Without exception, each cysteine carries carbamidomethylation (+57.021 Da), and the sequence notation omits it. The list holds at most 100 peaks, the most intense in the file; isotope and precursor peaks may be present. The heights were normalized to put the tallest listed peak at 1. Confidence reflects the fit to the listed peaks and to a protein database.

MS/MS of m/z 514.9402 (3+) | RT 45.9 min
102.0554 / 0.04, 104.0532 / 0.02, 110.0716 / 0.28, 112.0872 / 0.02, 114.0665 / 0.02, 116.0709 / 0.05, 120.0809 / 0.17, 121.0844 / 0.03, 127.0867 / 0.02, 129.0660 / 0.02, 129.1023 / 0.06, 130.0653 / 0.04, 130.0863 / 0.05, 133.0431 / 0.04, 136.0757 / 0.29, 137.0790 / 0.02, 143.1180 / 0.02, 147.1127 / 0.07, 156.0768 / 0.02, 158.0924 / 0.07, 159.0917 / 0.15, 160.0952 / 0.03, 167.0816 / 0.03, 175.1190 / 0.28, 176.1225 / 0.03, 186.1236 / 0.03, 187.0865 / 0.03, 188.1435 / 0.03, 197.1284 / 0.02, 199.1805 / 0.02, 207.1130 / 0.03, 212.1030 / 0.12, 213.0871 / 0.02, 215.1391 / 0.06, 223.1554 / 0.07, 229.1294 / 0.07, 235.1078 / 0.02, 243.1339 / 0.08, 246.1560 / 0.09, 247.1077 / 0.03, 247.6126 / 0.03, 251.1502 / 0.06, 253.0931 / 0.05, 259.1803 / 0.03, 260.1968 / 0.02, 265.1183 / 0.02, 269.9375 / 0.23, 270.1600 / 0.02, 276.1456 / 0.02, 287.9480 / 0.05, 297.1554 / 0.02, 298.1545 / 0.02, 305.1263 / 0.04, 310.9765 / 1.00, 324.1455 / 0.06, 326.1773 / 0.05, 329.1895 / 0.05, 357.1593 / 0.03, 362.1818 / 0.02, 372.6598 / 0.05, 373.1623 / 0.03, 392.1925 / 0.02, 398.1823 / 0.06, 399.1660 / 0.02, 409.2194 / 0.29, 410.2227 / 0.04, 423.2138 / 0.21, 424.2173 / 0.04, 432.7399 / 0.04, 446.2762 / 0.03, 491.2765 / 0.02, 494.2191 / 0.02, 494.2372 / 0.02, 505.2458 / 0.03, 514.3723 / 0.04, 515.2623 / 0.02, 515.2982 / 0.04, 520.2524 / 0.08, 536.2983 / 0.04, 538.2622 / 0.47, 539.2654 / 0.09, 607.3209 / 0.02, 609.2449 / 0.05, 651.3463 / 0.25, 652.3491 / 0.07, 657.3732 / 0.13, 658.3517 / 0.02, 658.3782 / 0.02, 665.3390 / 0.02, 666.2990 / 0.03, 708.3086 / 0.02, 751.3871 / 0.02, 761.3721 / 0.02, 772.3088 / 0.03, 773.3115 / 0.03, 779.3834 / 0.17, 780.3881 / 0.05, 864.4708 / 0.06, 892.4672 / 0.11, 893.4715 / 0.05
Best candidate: VWHIEGGIIEYAR 99%
Modifications: none; Cleavages seen: 9 of 12; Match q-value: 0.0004; From protein: tRNA uridine(34) hydroxylase (trhO, Q8X8P2); Protein positions: 221-233; Measured neutral mass: 1541.799 Da; Order not fixed by the main ion series: V1-H3
Ions assigned: 175.12 (y1), 246.16 (y2), 409.22 (y3), 538.26 (y4), 651.35 (y5), 326.18 (y5^2+), 423.21 (b3), 536.30 (b4), 665.34 (b5), 779.38 (b7), 892.47 (b8), 158.09 (y1-NH3), 229.13 (y2-NH3), 392.19 (y3-NH3), 520.25 (y4-H2O), 761.37 (b7-H2O), 751.39 (a7), 864.47 (a8), 207.11 (internal-YA-CO), 215.14 (internal-IE-CO), 223.16 (internal-HI-CO), 235.11 (internal-YA), 243.13 (internal-IE), 251.15 (internal-HI), 324.15 (internal-WH), 102.06 (imm. E), 110.07 (imm. H), 112.09 (imm. R-NH3), 136.08 (imm. Y), 159.09 (imm. W), 137.08 (imm. Y M+1), 160.10 (imm. W M+1), 176.12 (y1 M+1), 410.22 (y3 M+1), 424.22 (b3 M+1), 539.27 (y4 M+1), 652.35 (y5 M+1), 780.39 (b7 M+1), 893.47 (b8 M+1)

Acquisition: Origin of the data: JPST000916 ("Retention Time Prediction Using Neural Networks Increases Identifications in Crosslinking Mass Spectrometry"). This one is from Escherichia coli. The study develops a neural network (xiRT) to predict chromatographic retention times of crosslinked peptides and uses them to rescore crosslink identifications. Data come from a DSS-crosslinked E. coli lysate separated by SEC, SCX, hSAX and reversed-phase chromatography, and from a crosslinked Fanconi anaemia monoubiquitin ligase complex separated by SCX and reversed phase. Experimental condition: strain: K-12 BW25113; material: cell lysate (soluble high molecular weight proteome); treatment: crosslinked with disuccinimidyl suberate; extract: SEC fractions pooled, SCX and hSAX fractionation; fraction: SCX 18, hSAX 10. The protease used was trypsin. The data come from Q Exactive.